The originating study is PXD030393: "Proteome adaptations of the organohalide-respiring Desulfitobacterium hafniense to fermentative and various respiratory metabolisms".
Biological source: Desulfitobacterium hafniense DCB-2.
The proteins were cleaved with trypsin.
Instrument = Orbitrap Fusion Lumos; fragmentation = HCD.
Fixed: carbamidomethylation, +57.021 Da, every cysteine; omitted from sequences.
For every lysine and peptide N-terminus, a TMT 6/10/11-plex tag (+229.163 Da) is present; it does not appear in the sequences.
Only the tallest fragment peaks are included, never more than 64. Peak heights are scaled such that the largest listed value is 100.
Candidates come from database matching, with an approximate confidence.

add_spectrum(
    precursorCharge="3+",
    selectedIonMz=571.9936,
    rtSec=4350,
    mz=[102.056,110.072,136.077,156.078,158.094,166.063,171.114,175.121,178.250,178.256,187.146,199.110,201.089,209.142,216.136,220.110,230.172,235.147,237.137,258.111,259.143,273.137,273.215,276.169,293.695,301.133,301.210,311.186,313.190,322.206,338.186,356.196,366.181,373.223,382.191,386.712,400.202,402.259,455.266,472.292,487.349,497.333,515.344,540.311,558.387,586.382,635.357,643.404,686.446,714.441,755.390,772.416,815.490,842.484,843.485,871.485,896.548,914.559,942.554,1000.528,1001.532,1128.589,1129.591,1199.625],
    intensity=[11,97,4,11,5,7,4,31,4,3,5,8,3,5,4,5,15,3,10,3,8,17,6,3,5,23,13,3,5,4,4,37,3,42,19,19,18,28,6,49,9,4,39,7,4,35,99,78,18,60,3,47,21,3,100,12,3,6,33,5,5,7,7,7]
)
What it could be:
1. ATLAGAEVHYVPTR	99%
Modified residues: only the fixed ones | Monoisotopic mass: 1712.9413 Da | Precursor mass error: +10.3 ppm | Cleavages seen: 13 of 13 | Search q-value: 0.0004 | Protein: Aminotransferase (Dhaf_2403, B8FTJ7) | Residues: 130-143 | Species: Desulfitobacterium hafniense | Observed mass: 1712.959 Da | Cleavage: one end was not made by the enzyme | Order not fixed by the main ion series: none
Explained peaks: 102.056 = Imm-E, 110.072 = Imm-H, 136.077 = Imm-Y, 158.094 = y1-NH3, 171.114 = internal-PT-CO, 175.121 = y1, 199.110 = internal-PT, 201.089 = internal-AE, 209.142 = internal-VH-CO, 230.172 = whole tag, 237.137 = internal-VH, 258.111 = internal-GAE, 259.143 = y2-NH3, 273.137 = internal-HY-CO, 273.215 = a1, 276.169 = y2, 301.133 = internal-HY, 301.210 = b1, 313.190 = internal-LAGA, 356.196 = y3-NH3, 366.181 = internal-EVH, 373.223 = y3, 386.712 = y6^2+, 400.202 = internal-VHY, 402.259 = b2, 455.266 = y4-NH3, 472.292 = y4, 487.349 = a3, 497.333 = b3-H2O, 515.344 = b3, 540.311 = b9^2+, 558.387 = a4, 586.382 = b4, 635.357 = y5, 643.404 = b5, 686.446 = a6, 714.441 = b6, 755.390 = y6-NH3, 772.416 = y6, 815.490 = a7, 843.485 = b7, 871.485 = y7, 914.559 = a8, 942.554 = b8, 1000.528 = y8, 1001.532 = y8 isotope, 1128.589 = y10, 1129.591 = y10 isotope, 1199.625 = y11